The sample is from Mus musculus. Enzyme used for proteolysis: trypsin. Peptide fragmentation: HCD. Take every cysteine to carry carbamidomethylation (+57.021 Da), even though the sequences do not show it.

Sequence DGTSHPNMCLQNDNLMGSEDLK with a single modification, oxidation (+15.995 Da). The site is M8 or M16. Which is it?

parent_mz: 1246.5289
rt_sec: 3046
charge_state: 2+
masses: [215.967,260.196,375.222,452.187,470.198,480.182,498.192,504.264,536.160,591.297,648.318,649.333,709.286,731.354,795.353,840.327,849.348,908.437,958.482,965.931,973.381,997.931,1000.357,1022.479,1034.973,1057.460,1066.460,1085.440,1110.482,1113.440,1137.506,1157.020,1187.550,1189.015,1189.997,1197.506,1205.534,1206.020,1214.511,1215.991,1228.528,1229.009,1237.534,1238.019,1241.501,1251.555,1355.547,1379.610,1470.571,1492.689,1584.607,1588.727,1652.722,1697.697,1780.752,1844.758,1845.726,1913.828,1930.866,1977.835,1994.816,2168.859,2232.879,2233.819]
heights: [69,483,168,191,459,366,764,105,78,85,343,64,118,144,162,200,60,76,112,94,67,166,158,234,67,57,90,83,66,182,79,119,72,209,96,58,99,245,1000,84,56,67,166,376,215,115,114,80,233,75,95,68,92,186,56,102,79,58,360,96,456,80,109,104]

The modification is on M16: DGTSHPNMCLQNDNLM(ox)GSEDLK. Putting the modification on M16 matches y9 at 1022.479, b11 at 1241.501 and b13 at 1470.571; putting it on M8 does not.

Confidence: high
Fragment assignments:
y2: 260.196
y3: 375.222
a5: 470.198
b5-H2O: 480.182
b5: 498.192
y4: 504.264
y5: 591.297
y6: 648.318
b7: 709.286
y7-CH4SO: 731.354
y7: 795.353
b8: 840.327
b15^2: 849.348
y8: 908.437
y9-CH4SO: 958.482
y17-CH4SO^2: 965.931
y17^2: 997.931
b9: 1000.357
y9: 1022.479
y18-H2O^2: 1057.460
y18^2: 1066.460
a10: 1085.440
b10: 1113.440
y10: 1137.506
y11-CH4SO: 1187.550
y21^2: 1189.015
parent-NH3^2: 1238.019
b11: 1241.501
y11: 1251.555
b12: 1355.547
y12: 1379.610
b13: 1470.571
y13: 1492.689
b14: 1584.607
y14-CH4SO: 1588.727
y14: 1652.722
b15: 1697.697
y17-CH4SO: 1930.866
y17-NH3: 1977.835
b20-CH4SO: 2168.859